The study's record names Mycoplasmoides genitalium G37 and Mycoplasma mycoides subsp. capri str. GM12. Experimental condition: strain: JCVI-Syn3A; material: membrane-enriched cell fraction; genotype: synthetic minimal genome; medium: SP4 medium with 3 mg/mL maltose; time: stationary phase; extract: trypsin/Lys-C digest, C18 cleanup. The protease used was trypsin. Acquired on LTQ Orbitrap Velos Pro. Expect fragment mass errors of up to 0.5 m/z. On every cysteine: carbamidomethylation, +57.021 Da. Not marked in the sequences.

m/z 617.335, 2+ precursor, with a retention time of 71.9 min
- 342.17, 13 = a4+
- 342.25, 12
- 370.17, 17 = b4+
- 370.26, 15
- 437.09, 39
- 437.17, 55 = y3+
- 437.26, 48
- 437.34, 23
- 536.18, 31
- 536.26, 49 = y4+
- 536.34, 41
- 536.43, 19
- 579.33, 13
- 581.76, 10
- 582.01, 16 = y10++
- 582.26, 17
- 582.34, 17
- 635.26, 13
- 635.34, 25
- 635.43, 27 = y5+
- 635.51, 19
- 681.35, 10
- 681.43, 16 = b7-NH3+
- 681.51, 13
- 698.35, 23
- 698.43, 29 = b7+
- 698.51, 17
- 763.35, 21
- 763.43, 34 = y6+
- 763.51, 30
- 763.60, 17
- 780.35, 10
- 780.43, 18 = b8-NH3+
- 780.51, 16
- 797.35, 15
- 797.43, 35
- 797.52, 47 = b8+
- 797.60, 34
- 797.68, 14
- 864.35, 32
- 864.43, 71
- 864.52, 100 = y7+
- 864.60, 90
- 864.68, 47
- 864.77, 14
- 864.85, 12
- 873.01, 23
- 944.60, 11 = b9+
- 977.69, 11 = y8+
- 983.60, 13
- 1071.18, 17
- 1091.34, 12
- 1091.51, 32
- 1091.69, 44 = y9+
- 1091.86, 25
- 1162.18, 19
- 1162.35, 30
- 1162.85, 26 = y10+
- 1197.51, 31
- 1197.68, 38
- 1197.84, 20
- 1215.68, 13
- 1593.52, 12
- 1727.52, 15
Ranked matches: {"AANITQVVFDR": "confident"}
Modifications: none
Matched intensity: 31%
Backbone bonds with an ion: 9 of 10
Residues whose order the peaks leave open: D10-R11